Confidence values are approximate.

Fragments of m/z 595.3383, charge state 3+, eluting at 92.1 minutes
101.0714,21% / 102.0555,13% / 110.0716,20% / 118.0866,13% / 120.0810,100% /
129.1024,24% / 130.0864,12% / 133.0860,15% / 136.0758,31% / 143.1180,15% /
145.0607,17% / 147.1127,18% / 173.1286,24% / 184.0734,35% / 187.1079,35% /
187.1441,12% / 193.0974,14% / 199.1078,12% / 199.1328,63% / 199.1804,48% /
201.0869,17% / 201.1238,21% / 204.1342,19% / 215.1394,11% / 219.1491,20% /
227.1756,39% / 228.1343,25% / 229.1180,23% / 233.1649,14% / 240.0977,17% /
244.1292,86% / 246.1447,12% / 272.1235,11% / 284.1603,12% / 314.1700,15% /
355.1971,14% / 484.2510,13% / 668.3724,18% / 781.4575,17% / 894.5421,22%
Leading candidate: (+57.02)-DVSLTAFVLIALHEAK
Estimated probability: 0.25
Alternatives: D(+57.02)VSLTAFVLIALHEAK [0.10]
Neutral mass: 1782.993 Da
Assignments for the first candidate:
| m/z | ion |
|---|---|
| 102.06 | immonium E |
| 110.07 | immonium H |
| 120.08 | immonium F |
| 129.10 | y1-H2O |
| 130.09 | y1-NH3 |
| 145.06 | a1 |
| 147.11 | y1 |
| 201.12 | y2-NH3 |
| 244.13 | a2 |
| 272.12 | b2 |
| 484.25 | y4 |
| 668.37 | y6 |
| 781.46 | y7 |
| 894.54 | y8 |

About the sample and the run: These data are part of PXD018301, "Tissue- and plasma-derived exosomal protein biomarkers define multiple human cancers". The study covers Homo sapiens and Mus musculus. Proteins were proteolysed with trypsin. Fragment ions were generated by HCD.